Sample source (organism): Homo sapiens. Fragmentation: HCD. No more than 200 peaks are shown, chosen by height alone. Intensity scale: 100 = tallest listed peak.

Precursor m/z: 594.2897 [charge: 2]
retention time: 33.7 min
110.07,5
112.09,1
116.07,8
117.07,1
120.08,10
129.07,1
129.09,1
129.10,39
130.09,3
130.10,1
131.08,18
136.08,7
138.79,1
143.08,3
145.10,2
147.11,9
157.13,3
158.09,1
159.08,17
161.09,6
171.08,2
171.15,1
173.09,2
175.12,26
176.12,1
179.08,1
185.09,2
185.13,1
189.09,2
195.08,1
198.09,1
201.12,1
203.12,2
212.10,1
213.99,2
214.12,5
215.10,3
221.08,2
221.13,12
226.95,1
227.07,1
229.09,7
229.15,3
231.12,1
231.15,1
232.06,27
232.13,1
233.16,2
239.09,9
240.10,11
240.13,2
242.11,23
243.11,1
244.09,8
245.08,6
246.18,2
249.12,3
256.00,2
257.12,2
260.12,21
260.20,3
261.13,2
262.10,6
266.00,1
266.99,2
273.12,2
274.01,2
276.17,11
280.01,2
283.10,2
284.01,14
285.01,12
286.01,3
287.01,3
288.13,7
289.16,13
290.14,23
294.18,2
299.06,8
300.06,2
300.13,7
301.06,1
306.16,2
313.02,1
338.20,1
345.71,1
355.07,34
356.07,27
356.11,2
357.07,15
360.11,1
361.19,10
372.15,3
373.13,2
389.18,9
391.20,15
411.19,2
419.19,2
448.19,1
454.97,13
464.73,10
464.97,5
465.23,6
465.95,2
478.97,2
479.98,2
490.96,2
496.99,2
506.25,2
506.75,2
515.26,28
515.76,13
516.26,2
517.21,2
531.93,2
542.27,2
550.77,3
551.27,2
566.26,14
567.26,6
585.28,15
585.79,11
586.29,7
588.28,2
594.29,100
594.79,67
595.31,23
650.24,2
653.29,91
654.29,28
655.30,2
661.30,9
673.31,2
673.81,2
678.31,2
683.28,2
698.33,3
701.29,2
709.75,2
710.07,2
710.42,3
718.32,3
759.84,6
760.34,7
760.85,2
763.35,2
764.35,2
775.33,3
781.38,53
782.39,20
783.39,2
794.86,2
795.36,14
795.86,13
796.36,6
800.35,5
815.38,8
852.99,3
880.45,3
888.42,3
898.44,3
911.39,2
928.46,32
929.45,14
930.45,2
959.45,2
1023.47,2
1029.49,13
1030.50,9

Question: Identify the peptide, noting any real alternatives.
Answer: SATFKSFEDR [almost certain]

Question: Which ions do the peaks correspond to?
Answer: R-NH3 immonium 112.09, F immonium 120.08, a2 131.08, internal AT-CO 145.10, y1-NH3 158.09, b2 159.08, internal AT 173.09, y1 175.12, y1 M+1 176.12, internal TF-CO 221.13, internal ED-H2O 227.07, a3 232.13, b3-H2O 242.11, internal ED 245.08, internal TF 249.12, b3 260.12, b3 M+1 261.13, y2-NH3 273.12, internal FK 276.17, y2 290.14, b4-H2O 389.18, y6^2+ 391.20, y3 419.19, y7^2+ 464.73, y7^2+ M+1 465.23, y8-H2O^2+ 506.25, y8-H2O^2+ M+1 506.75, y8^2+ 515.26, y8^2+ M+1 515.76, y8^2+ M+2 516.26, y9^2+ 550.77, y9^2+ M+1 551.27, y4 566.26, y4 M+1 567.26, precursor-H2O^2+ 585.28, precursor^2+ 594.29, precursor^2+ M+1 594.79, y5 653.29, y5 M+1 654.29, y5 M+2 655.30, y6-NH3 764.35, y6 781.38, y6 M+1 782.39, y6 M+2 783.39, b8 898.44, y7 928.46, y7 M+1 929.45, y7 M+2 930.45, y8 1029.49, y8 M+1 1030.50

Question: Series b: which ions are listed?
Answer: b2, b3 and b8.